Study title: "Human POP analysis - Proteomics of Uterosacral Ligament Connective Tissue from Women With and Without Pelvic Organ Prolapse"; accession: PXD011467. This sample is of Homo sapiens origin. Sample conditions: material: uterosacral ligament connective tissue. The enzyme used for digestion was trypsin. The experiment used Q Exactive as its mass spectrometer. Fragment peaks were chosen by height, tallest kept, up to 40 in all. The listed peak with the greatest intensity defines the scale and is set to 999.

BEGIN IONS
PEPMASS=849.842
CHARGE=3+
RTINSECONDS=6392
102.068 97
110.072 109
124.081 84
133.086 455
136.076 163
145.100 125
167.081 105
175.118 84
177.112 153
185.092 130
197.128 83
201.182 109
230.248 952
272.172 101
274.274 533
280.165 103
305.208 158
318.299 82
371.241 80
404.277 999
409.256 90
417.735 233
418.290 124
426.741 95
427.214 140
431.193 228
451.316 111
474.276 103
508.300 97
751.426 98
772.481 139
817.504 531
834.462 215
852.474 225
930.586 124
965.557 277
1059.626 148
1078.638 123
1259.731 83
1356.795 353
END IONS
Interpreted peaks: 404.277 [b1] | 817.504 [y7] | 1356.795 [y12] | 965.557 [b6] | 852.474 [b5] | 834.462 [b5-H2O] | 136.076 [imm Y] | 1059.626 [y9] | 427.214 [int(PSLE)] | 185.092 [int(PS)] | 930.586 [y8] | 1078.638 [b7] | 110.072 [imm H] | 167.081 [int(PS-H2O)] | 272.172 [y2] | 751.426 [b4] | 508.300 [y4] | 409.256 [y7^2] | 175.118 [y1] | 197.128 [int(PV)] | 1259.731 [y11] | 371.241 [y3]
Likeliest peptide: (itraq8)-VPSYTLILPSLELPVLHVPR
Assignment confidence: secure, 99%
PTMs: an iTRAQ 8-plex tag on the N-terminus; Share of listed intensity explained: 53%; Backbone bonds with an ion: 14 of 19; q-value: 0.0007